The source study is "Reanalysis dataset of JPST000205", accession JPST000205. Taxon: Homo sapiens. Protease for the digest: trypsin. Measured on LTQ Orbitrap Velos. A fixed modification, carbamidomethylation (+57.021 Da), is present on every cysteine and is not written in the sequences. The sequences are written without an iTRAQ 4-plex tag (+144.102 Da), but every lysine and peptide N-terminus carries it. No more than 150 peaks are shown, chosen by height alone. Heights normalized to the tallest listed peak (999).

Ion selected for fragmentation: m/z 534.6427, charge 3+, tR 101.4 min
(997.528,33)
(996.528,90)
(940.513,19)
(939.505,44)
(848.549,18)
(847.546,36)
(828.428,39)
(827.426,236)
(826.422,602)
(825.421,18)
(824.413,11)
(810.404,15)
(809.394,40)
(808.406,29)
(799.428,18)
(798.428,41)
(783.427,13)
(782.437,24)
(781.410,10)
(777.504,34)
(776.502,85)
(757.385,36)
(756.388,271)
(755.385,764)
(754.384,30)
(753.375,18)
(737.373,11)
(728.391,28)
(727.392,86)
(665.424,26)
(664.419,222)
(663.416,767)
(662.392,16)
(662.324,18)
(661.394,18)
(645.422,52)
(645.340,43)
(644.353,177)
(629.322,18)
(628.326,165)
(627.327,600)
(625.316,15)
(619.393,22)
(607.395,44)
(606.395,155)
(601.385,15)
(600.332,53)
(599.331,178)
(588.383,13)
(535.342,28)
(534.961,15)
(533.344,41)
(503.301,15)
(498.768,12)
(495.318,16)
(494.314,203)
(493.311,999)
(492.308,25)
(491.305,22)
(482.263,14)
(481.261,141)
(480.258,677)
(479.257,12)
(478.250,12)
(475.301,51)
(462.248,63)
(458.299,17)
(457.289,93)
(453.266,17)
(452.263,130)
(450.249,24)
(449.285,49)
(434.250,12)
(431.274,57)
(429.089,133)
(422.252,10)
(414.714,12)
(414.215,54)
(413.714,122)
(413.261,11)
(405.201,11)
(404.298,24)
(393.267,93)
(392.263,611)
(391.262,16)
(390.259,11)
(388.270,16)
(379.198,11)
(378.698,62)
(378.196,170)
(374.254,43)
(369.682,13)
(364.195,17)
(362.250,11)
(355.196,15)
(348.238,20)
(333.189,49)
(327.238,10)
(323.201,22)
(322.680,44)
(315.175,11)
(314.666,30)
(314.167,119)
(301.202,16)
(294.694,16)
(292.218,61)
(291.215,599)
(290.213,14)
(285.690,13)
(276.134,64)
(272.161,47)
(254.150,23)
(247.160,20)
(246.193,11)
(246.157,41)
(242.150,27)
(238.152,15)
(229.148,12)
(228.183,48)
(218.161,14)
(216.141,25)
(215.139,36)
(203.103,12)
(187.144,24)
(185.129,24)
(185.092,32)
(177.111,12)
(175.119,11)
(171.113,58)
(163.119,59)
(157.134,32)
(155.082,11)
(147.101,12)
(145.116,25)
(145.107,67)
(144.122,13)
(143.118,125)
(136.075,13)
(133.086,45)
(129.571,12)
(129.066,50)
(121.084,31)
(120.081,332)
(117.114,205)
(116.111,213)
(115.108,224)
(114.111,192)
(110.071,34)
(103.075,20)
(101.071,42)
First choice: TSFFQALGITTK (99%)
Elemental formula: C69[13C]6H120N16[15N]2O20
Precursor error: -0.3 ppm
Intensity explained: 81%
Bonds covered: 11 of 11
Assignments:
101.07,immonium Q
114.11,reporter ion
115.11,reporter ion
116.11,reporter ion
117.11,reporter ion
120.08,immonium F
121.08,immonium F M+1
143.12,internal-LG-CO
144.12,internal-LG-CO M+1
157.13,internal-AL-CO
171.11,internal-LG
185.09,internal-TT-H2O
185.13,internal-AL
187.14,internal-IT-CO
203.10,internal-TT
215.14,internal-IT
218.16,a1
238.15,y3-H2O 2+
242.15,internal-ALG
246.16,b1
254.15,internal-GIT-H2O
272.16,internal-GIT
276.13,internal-FQ
291.22,y1
292.22,y1 M+1
294.69,y4-H2O 2+
315.18,b2-H2O
333.19,b2
374.25,y2-H2O
392.26,y2
393.27,y2 M+1
452.26,a3
453.27,a3 M+1
462.25,b3-H2O
475.30,y3-H2O
480.26,b3
481.26,b3 M+1
482.26,b3 M+2
493.31,y3
494.31,y3 M+1
495.32,y3 M+2
588.38,y4-H2O
599.33,a4
600.33,a4 M+1
606.40,y4
607.40,y4 M+1
627.33,b4
628.33,b4 M+1
663.42,y5
664.42,y5 M+1
665.42,y5 M+2
727.39,a5
728.39,a5 M+1
737.37,b5-H2O
755.39,b5
756.39,b5 M+1
757.39,b5 M+2
776.50,y6
777.50,y6 M+1
798.43,a6
799.43,a6 M+1
808.41,b6-H2O
809.39,b6-NH3
810.40,b6-NH3 M+1
826.42,b6
827.43,b6 M+1
828.43,b6 M+2
939.51,b7
940.51,b7 M+1
996.53,b8
997.53,b8 M+1